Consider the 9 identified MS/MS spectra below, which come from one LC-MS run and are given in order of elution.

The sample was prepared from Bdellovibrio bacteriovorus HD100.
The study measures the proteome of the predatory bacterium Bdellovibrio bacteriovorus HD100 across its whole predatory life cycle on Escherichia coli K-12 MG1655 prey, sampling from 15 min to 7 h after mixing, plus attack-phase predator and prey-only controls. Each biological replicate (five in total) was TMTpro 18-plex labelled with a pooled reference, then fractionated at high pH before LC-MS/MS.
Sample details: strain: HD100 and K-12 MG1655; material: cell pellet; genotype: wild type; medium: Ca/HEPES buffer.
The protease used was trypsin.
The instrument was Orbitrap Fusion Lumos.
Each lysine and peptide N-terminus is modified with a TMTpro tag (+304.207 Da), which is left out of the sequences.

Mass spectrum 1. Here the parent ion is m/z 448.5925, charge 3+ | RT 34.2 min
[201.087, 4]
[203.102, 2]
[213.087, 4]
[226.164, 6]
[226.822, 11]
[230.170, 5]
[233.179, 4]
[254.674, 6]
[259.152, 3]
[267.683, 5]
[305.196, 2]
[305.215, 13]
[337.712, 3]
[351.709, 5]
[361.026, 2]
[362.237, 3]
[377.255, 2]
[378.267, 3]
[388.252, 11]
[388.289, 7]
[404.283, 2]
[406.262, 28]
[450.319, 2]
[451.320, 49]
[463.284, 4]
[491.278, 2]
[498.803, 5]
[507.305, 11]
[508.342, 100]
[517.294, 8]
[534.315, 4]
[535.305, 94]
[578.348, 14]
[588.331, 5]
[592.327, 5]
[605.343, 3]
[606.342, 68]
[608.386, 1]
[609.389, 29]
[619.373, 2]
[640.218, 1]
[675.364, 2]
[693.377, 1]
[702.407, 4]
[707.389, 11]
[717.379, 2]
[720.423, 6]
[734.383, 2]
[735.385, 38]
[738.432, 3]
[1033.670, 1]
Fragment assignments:
ion	m/z
y2	508.34
b2	535.31
b3	606.34
y1	451.32
b4	735.39
y3	609.39
b1	406.26
a3	578.35
whole tag	305.22
a4	707.39
a2	507.31
b2-H2O	517.29
y2++	254.67
y1++	226.16
y4-H2O	720.42
b3-H2O	588.33
internal EA	201.09
y4	738.43
a1	378.27
b4-H2O	717.38
y3++	305.20
Candidate: TEAETGK - very strong
Monoisotopic mass: 1342.7589 Da | Precursor error: -2.4 ppm | Bond coverage: 6 of 6 | Protein's organism: Bdellovibrio bacteriovorus

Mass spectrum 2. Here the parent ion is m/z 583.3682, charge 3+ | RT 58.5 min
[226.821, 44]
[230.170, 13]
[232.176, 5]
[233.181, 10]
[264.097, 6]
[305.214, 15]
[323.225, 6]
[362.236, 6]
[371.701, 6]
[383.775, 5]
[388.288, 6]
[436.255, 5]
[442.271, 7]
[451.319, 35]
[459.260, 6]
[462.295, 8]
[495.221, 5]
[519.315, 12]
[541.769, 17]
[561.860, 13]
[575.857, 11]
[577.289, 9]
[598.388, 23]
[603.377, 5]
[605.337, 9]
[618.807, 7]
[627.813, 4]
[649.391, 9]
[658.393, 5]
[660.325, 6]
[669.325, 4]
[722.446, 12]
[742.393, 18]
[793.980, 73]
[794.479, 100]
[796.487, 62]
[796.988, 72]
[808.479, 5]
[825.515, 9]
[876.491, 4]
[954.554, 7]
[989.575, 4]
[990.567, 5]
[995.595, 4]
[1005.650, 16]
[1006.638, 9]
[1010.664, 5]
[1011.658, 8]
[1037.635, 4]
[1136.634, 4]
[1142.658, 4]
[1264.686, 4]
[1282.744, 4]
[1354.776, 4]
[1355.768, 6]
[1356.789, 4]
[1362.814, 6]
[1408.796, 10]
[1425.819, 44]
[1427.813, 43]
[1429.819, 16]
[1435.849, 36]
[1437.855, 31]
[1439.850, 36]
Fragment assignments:
ion	m/z
y1	451.32
y2	598.39
whole tag	305.21
b4++	519.32
b5++	575.86
b6++	649.39
y4	825.52
b3++	462.30
y5	954.55
b1	362.24
Candidate: GKENLFK - strong
Monoisotopic mass: 1747.0814 Da | Precursor error: +0.8 ppm | Bond coverage: 6 of 6 | Protein's organism: Bdellovibrio bacteriovorus

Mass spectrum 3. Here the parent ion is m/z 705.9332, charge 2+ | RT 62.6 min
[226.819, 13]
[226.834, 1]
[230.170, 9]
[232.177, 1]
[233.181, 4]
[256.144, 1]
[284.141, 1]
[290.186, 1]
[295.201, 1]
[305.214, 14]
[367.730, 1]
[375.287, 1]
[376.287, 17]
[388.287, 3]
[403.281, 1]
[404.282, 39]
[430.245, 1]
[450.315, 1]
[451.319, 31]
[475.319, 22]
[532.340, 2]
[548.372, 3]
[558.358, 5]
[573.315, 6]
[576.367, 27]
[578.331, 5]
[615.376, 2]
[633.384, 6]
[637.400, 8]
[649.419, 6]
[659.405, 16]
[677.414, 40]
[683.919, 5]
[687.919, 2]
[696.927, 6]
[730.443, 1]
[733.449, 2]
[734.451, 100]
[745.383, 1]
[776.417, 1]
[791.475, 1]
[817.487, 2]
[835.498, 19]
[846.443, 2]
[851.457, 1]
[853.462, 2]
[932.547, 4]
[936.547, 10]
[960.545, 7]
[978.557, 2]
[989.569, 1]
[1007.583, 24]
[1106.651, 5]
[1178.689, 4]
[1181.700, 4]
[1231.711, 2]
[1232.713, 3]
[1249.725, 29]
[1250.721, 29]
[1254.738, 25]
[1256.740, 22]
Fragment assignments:
ion	m/z
y3	734.45
b4	677.41
b1	404.28
y1	451.32
b3	576.37
y6	1007.58
b2	475.32
y4	835.50
a1	376.29
b4-H2O	659.41
whole tag	305.21
y5	936.55
y2	637.40
b6	960.55
a4	649.42
prec-H2O++	696.93
b3-H2O	558.36
a6	932.55
a3	548.37
y4-H2O	817.49
internal PW	284.14
y6-H2O	989.57
internal PW-CO	256.14
Candidate: VATTPWK - very strong
Monoisotopic mass: 1409.8528 Da | Precursor error: -0.7 ppm | Bond coverage: 6 of 6 | Protein's organism: Bdellovibrio bacteriovorus

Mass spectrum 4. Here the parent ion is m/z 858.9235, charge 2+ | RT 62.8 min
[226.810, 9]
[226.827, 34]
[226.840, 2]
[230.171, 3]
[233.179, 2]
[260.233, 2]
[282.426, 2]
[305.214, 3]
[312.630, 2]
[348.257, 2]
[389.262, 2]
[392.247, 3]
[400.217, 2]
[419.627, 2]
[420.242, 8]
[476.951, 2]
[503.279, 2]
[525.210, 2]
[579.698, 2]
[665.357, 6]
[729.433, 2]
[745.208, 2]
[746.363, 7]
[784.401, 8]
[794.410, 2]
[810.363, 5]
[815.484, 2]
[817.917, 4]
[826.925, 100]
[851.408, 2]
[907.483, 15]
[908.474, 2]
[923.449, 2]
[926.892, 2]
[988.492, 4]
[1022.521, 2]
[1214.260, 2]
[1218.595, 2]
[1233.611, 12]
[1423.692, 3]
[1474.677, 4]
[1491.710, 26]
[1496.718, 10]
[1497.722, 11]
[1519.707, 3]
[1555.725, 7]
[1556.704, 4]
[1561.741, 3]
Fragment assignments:
ion	m/z
prec-CH4SO++	826.93
y7	907.48
y10-CH4SO	1233.61
b1	420.24
b4-CH4SO	746.36
y5	665.36
b4	810.36
b6-CH4SO	988.49
whole tag	305.21
a1	392.25
b5	923.45
y6	794.41
y8	1022.52
b2-CH4SO	503.28
y3-NH3	400.22
Candidate: DM[Oxidation]QDIEFTIER - strong
Monoisotopic mass: 1715.8361 Da | Precursor error: -2.1 ppm | Bond coverage: 5 of 10 | Protein's organism: Bdellovibrio bacteriovorus

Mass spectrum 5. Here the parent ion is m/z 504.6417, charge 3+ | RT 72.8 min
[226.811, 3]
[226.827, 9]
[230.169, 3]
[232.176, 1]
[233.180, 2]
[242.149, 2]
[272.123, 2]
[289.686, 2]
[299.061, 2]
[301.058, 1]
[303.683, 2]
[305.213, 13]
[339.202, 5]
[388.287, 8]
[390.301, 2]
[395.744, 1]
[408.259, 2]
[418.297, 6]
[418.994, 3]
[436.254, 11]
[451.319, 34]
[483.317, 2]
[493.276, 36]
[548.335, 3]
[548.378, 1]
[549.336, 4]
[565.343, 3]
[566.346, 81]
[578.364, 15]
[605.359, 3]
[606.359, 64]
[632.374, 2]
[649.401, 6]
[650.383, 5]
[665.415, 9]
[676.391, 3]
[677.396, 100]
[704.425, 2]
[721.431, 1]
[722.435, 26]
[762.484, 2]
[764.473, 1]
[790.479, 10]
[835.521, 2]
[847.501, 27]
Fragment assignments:
ion	m/z
b4	677.40
y2	566.35
b3	606.36
b2	493.28
y1	451.32
b6	847.50
y4	722.44
a3	578.36
whole tag	305.21
b1	436.25
b5	790.48
y3	665.42
a4	649.40
y2-H2O	548.34
a5	762.48
internal GVD	272.12
internal GIA	242.15
a1	408.26
y5	835.52
y4-H2O	704.43
Candidate: MGIALGVDK - very strong
Monoisotopic mass: 1510.9038 Da | Precursor error: -0.4 ppm | Bond coverage: 8 of 8 | Protein's organism: Bdellovibrio bacteriovorus

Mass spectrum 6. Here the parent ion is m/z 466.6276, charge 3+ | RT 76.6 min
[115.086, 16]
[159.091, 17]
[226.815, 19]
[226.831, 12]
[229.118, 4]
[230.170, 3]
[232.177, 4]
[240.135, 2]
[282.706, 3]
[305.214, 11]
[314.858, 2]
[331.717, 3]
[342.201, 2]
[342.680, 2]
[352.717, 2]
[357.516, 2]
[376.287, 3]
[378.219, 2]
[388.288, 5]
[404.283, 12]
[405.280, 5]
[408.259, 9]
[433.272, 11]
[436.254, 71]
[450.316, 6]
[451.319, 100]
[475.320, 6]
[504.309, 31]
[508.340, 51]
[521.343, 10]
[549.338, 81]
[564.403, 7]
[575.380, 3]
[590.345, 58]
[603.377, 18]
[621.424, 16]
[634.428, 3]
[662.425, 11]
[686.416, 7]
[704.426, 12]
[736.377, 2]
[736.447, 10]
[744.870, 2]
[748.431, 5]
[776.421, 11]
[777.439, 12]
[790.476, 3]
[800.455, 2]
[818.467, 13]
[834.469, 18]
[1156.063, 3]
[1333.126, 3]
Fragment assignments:
ion	m/z
y1	451.32
b2	549.34
b1	436.25
b5	834.47
y3	621.42
whole tag	305.21
b3	662.43
y4	736.45
a2	521.34
a1	408.26
y2	564.40
internal ID	229.12
y2++	282.71
a3	634.43
internal IID	342.20
Candidate: MIIDGLK - very strong
Monoisotopic mass: 1396.8609 Da | Precursor error: +0.0 ppm | Bond coverage: 6 of 6 | Protein's organism: Bdellovibrio bacteriovorus

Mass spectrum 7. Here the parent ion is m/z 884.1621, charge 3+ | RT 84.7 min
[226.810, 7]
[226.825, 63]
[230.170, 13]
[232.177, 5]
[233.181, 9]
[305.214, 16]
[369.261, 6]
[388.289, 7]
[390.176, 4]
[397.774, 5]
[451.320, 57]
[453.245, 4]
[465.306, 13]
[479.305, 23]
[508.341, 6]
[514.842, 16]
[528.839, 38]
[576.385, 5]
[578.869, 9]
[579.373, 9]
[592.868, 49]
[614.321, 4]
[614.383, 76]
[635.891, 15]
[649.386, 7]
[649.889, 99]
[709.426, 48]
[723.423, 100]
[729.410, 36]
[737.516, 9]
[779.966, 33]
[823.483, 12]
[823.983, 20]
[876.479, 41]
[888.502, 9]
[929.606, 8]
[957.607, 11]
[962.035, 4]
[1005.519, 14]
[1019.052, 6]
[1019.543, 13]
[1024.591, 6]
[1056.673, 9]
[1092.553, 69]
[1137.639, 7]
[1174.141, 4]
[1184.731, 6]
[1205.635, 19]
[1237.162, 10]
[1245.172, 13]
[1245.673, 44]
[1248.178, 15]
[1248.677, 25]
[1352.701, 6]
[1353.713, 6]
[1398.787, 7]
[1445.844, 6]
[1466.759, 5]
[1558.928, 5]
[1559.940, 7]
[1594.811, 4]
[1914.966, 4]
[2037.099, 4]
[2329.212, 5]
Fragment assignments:
ion	m/z
b7++	723.42
b6++	649.89
y2	614.38
y6	1092.55
y1	451.32
b5++	592.87
y4	876.48
b4++	528.84
y3	729.41
b8++	779.97
b3++	479.31
b9++ isotope	823.98
y7	1205.64
whole tag	305.21
y5	1005.52
b9++	823.48
b3	957.61
b4	1056.67
b1	737.52
a3	929.61
b8 isotope	1559.94
y8 isotope	1353.71
b7	1445.84
b5	1184.73
b1++	369.26
y8	1352.70
b12++	1019.05
y9	1466.76
b8	1558.93
b2++	397.77
internal QNF	390.18
b12	2037.10
y10	1594.81
Candidate: KGYVQNFISEFDYK - very strong
Monoisotopic mass: 2649.4624 Da | Precursor error: +0.8 ppm | Bond coverage: 13 of 13 | Protein's organism: Bdellovibrio bacteriovorus

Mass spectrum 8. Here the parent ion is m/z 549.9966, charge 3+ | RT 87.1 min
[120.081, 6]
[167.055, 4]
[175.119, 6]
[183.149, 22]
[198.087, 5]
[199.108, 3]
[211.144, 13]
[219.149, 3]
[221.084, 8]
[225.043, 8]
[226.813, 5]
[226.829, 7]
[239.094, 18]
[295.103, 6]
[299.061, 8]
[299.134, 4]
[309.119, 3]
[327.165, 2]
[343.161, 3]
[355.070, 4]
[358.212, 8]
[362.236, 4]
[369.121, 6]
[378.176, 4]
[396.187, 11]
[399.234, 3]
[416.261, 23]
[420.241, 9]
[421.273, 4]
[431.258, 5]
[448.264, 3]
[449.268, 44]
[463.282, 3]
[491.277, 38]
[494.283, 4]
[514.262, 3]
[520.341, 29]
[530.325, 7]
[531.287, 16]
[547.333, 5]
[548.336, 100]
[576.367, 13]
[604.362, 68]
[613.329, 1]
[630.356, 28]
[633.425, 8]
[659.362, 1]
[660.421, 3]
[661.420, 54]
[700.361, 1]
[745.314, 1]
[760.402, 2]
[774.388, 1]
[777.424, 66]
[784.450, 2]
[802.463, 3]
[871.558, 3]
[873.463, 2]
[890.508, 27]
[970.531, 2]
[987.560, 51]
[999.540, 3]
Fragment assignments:
ion	m/z
b3	548.34
y6	777.42
b4	661.42
y8	987.56
b2	449.27
a3	520.34
y5	630.36
y7	890.51
y3	416.26
internal IP-CO	183.15
y4	531.29
internal IP	211.14
a4	633.43
internal PLF	358.21
b3-H2O	530.33
immonium F	120.08
y1	175.12
b2-H2O	431.26
a2	421.27
b1	362.24
y8++	494.28
b6	871.56
y4-NH3	514.26
internal VDQ	343.16
y3-NH3	399.23
y8-NH3	970.53
y6-NH3	760.40
internal PLFVDQ	700.36
y5-NH3	613.33
Candidate: GSVIPLFVDQIR - very strong
Monoisotopic mass: 1646.9680 Da | Precursor error: -0.0 ppm | Bond coverage: 10 of 11 | Protein's organism: Bdellovibrio bacteriovorus

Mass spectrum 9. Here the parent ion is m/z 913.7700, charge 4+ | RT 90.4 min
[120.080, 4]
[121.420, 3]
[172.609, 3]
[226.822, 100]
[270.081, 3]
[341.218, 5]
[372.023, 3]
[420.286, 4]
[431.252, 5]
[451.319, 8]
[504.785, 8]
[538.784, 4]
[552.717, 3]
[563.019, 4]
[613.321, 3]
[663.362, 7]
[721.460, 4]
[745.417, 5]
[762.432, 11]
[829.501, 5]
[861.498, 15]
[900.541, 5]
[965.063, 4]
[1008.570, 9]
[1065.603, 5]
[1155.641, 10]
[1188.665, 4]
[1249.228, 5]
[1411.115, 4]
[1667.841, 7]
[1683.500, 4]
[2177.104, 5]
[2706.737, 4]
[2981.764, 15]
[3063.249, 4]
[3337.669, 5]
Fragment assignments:
ion	m/z
b6	861.50
b5	762.43
b8	1155.64
b7	1008.57
y1	451.32
b4	663.36
y10++	829.50
y12++	900.54
y19++	1249.23
immonium F	120.08
y13++	965.06
y8++	721.46
Candidate: ATGEVVFFPSAISLEAASESLKGTSIK - strong
Monoisotopic mass: 3651.0593 Da | Precursor error: -2.3 ppm | Bond coverage: 10 of 26 | Protein's organism: Bdellovibrio bacteriovorus